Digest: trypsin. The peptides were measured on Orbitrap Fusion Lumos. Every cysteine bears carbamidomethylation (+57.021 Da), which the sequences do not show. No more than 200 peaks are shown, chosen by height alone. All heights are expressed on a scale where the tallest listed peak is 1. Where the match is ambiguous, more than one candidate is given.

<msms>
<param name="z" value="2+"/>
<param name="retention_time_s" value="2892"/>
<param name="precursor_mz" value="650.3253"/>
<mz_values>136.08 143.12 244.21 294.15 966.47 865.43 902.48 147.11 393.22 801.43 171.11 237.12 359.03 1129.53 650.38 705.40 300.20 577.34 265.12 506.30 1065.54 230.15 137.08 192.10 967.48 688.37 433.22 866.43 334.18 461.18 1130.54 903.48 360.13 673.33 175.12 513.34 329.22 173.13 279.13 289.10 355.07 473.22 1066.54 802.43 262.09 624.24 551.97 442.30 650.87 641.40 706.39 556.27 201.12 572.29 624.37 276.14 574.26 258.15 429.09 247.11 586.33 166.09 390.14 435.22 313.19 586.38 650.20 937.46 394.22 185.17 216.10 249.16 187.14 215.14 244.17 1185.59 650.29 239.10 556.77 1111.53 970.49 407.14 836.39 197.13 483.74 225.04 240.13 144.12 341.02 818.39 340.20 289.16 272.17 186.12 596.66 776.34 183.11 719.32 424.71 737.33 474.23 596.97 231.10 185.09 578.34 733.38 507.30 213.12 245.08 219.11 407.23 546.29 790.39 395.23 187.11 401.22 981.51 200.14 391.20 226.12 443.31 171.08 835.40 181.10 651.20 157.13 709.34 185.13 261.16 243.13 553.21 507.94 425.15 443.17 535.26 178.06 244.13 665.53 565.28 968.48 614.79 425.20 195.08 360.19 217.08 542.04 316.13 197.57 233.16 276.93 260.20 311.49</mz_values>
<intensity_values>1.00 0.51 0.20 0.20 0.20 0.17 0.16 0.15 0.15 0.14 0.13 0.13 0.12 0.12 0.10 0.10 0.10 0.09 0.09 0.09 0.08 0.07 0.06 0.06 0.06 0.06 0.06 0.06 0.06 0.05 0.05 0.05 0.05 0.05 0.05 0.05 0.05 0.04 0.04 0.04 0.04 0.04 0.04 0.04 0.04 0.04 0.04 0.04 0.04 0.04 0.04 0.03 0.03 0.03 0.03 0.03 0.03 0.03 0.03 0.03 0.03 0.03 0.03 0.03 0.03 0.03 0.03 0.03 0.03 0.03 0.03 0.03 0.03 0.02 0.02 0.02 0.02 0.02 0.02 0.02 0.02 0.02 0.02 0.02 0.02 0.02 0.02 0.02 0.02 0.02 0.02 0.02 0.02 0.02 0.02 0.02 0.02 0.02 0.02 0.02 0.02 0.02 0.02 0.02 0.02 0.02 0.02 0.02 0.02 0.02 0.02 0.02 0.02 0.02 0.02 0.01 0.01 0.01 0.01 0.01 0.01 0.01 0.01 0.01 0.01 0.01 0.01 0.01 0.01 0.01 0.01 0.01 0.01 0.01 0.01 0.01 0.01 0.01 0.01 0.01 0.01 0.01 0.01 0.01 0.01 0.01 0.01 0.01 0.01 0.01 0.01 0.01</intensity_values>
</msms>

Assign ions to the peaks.
147.11 is y1 | 294.15 is y2 | 393.22 is y3 | 506.30 is y4 | 577.34 is y5 | 705.40 is y6 | 865.43 is y7 | 433.22 is y7²⁺ | 966.47 is y8 | 483.74 is y8²⁺ | 1129.53 is y9 | 171.11 is b2 | 334.18 is b3 | 435.22 is b4 | 230.15 is y2-CH4SO | 276.14 is y2-H2O | 329.22 is y3-CH4SO | 442.30 is y4-CH4SO | 513.34 is y5-CH4SO | 641.40 is y6-CH4SO | 688.37 is y6-NH3 | 801.43 is y7-CH4SO | 401.22 is y7-CH4SO²⁺ | 424.71 is y7-NH3²⁺ | 902.48 is y8-CH4SO | 1065.54 is y9-CH4SO | 1111.53 is y9-H2O | 556.27 is y9-H2O²⁺ | 776.34 is b7-H2O | 143.12 is a2 | 407.23 is a4 | 157.13 is int(AL-CO) | 185.13 is int(AL) | 237.12 is int(YT-CO) | 247.11 is int(VM(ox)) | 262.09 is int(TC) | 265.12 is int(YT) | 289.10 is int(CQ) | 313.19 is int(QAL) | 360.13 is int(CQA) | 360.19 is int(LVM(ox)) | 390.14 is int(TCQ) | 407.14 is int(YTC-H2O) | 425.15 is int(YTC) | 461.18 is int(TCQA) | 473.22 is int(CQAL) | 553.21 is int(YTCQ) | 136.08 is imm(Y) | 137.08 is imm(Y) isotope | 144.12 is a2 isotope | 394.22 is y3 isotope | 425.20 is y7-NH3²⁺ isotope | 443.31 is y4-CH4SO isotope | 507.30 is y4 isotope | 556.77 is y9-H2O²⁺ isotope | 578.34 is y5 isotope | 706.39 is y6 isotope | 802.43 is y7-CH4SO isotope | 866.43 is y7 isotope | 903.48 is y8-CH4SO isotope | 967.48 is y8 isotope | 968.48 is y8 2nd isotope | 1066.54 is y9-CH4SO isotope | 1130.54 is y9 isotope

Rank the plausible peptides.
1) GIYTCQALVM(ox)K (99%)

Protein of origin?
aspartate--tRNA ligase (EHI_175050, C4LZN0), residues 84 to 94.

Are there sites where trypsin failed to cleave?
The peptide contains none.

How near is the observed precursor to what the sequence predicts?
Calc. m/z 650.3254, error -0.2 ppm.